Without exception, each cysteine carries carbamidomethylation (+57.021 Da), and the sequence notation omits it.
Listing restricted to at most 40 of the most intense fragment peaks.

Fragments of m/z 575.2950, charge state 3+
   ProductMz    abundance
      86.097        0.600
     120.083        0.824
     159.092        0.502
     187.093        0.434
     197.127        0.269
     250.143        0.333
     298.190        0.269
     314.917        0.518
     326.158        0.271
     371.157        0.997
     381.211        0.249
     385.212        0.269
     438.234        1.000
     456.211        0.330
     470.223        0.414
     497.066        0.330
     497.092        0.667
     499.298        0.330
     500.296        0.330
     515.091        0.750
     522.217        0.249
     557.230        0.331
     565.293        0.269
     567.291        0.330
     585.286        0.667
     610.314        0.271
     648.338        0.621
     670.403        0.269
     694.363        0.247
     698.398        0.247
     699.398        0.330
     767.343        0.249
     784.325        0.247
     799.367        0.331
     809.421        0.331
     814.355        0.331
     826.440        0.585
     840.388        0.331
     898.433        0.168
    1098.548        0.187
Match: ELWPSADVQIFGSFK (0.90)
PTMs: none
Elemental formula: C82H118N18O23
Calculated mass: 1722.8617 Da
Explained intensity: 44%
Cleavages seen: 6 of 14
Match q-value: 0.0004
Source protein: Terminal nucleotidyltransferase 4B (TENT4B, Q8NDF8)
Precursor neutral mass: 1722.863 Da
Stretches of unproven order: E1-W3, P4-D7, I10-F11, S13-K15
Fragment matches: 438.234 (y4), 371.157 (internal PSAD), 120.083 (imm(F)), 648.338 (y12 2+), 86.097 (imm(L/I)), 826.440 (y7), 159.092 (imm(W)), 470.223 (internal PSADV), 799.367 (b7), 809.421 (y7-NH3), 567.291 (y5-H2O), 381.211 (y3), 698.398 (y6), 898.433 (b8)

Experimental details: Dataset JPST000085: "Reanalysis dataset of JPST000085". Taxon: Homo sapiens. Sample conditions: strain: 585A1 induced pluripotent stem cell line; material: cells. The enzyme used for digestion was trypsin. MS instrument: TripleTOF 5600.